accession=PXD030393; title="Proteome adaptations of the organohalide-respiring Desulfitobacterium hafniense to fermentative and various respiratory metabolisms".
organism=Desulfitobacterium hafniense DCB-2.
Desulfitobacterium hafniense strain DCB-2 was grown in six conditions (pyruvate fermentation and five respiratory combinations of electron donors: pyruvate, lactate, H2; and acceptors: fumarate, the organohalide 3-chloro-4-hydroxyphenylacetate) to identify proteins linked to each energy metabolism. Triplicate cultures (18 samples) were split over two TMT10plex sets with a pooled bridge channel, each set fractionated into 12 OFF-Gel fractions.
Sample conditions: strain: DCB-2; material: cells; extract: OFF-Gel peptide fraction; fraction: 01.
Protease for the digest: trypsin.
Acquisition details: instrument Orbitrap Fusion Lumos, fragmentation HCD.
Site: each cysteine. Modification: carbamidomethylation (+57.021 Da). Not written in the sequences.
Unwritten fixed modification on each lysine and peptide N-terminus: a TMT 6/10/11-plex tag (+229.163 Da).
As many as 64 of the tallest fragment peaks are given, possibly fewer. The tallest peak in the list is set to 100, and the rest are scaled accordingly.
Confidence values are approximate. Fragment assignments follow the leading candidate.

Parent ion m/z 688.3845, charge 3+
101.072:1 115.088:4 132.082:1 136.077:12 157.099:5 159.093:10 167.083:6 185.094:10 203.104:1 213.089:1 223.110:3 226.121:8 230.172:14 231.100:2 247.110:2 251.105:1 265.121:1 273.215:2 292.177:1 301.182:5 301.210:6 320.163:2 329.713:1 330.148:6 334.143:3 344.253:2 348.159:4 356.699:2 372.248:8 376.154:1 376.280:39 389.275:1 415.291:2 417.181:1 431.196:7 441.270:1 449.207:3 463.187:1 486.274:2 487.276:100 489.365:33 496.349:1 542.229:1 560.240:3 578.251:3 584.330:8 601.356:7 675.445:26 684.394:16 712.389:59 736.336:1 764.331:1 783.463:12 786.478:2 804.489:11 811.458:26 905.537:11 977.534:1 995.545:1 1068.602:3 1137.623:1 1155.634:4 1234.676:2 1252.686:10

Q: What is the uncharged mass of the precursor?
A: By the relation M = (m/z − 1.00728) × 3, M is 2062.132 Da.

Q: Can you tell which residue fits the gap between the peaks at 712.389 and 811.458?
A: Peak-to-peak difference 99.069; matches valine (V), residue mass 99.068.

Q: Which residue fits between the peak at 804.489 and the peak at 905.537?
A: The gap equals 101.048 and corresponds to threonine (T), which has a residue mass of 101.048.

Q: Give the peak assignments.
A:
376.280 → y1
489.365 → y2
675.445 → y3
804.489 → y4
905.537 → y5
1068.602 → y6
1155.634 → y7
1252.686 → y8
301.210 → b1
372.248 → b2
487.276 → b3
584.330 → b4
712.389 → b5
811.458 → b6
995.545 → b8
329.713 → y3-NH3++
786.478 → y4-H2O
1137.623 → y7-H2O
1234.676 → y8-H2O
977.534 → b8-H2O
273.215 → a1
344.253 → a2
684.394 → a5
783.463 → a6
157.099 → PS-CO internal
167.083 → PS-H2O internal
185.094 → PS internal
203.104 → TE-CO internal
213.089 → DP internal
223.110 → SY-CO internal
226.121 → PQ internal
231.100 → TE internal
247.110 → YT-H2O internal
251.105 → SY internal
265.121 → YT internal
330.148 → PSY-H2O internal
348.159 → PSY internal
417.181 → TEW internal
449.207 → PSYT internal
578.251 → PSYTE internal
764.331 → PSYTEW internal
101.072 → immonium Q
136.077 → immonium Y
159.093 → immonium W
230.172 → intact tag

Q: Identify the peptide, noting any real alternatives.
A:
* AADPQVPSYTEWLK	99%

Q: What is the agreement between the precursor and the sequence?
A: The calculated value is m/z 688.3786, and the resulting error is +8.5 ppm.